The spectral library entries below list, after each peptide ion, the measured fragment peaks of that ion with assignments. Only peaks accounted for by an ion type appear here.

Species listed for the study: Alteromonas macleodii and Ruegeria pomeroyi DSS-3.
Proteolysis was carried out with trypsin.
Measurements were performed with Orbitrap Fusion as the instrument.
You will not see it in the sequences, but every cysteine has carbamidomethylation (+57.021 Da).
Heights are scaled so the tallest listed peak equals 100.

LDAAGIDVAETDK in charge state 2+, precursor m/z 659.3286
> 159.076 | 4% "int. DA-CO"
> 171.112 | 6% "int. GI"
> 187.071 | 10% "int. DA"
> 187.107 | 3% "int. DV-CO"
> 200.103 | 8% "int. AAG"
> 201.087 | 5% "int. AE"
> 201.123 | 29% "a2"
> 215.102 | 4% "int. DV"
> 229.118 | 100% "b2"
> 245.112 | 4% "y2-NH3"
> 258.108 | 10% "int. DAA"
> 262.139 | 10% "y2"
> 272.160 | 4% "a3"
> 282.145 | 3% "b3-H2O"
> 286.139 | 17% "int. GID"
> 300.155 | 63% "b3"
> 313.187 | 4% "int. AAGI"
> 315.129 | 15% "int. DAAG"
> 343.197 | 6% "a4"
> 357.176 | 10% "int. AGID"
> 363.186 | 28% "y3"
> 371.192 | 4% "b4"
> 400.219 | 7% "a5"
> 410.200 | 4% "b5-H2O"
> 415.181 | 5% "int. DVAE"
> 417.161 | 3% "int. AETD"
> 428.209 | 10% "b5"
> 474.219 | 8% "y4-H2O"
> 492.229 | 19% "y4"
> 545.255 | 4% "y5-H2O"
> 563.266 | 34% "y5"
> 662.334 | 24% "y6"
> 759.353 | 4% "y7-H2O"
> 777.361 | 58% "y7"
> 890.444 | 14% "y8"
> 929.457 | 4% "y9-H2O"
> 947.466 | 72% "y9"
> 1018.504 | 31% "y10"
> 1089.541 | 24% "y11"
> 1204.568 | 16% "y12"
Estimated probability: 99%